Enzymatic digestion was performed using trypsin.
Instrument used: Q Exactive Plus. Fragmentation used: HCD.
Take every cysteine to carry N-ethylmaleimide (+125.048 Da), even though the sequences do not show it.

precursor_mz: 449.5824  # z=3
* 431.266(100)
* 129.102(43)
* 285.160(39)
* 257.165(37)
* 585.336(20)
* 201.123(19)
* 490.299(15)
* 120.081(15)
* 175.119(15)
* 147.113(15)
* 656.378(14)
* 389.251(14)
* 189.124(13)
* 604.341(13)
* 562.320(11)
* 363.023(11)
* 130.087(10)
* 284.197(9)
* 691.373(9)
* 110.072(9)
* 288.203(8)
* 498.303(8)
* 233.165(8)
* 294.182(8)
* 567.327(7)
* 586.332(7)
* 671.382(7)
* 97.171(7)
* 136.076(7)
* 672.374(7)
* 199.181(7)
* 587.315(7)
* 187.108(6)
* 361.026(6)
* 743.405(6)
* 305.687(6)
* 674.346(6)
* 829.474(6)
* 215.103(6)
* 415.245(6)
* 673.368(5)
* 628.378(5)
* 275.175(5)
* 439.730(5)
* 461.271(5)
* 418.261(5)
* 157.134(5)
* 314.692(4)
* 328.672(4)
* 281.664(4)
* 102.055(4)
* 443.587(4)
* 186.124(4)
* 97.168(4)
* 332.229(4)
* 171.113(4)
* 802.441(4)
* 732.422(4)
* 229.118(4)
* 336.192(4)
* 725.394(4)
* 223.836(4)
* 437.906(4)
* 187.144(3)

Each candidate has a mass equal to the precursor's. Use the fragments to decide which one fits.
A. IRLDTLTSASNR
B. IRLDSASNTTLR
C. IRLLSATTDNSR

B. For the b and y ions, the match counts are 2 for A, 10 for B and 1 for C.

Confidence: 99%
Fragment ions: 175.119 y1 | 186.124 y3-H2O^2 | 288.203 y2 | 389.251 y3 | 490.299 y4 | 498.303 b4 | 567.327 b5-H2O | 585.336 b5 | 586.332 y5-H2O | 587.315 y5-NH3 | 604.341 y5 | 628.378 a6 | 656.378 b6 | 673.368 y6-H2O | 674.346 y6-NH3 | 691.373 y6 | 725.394 b7-H2O | 743.405 b7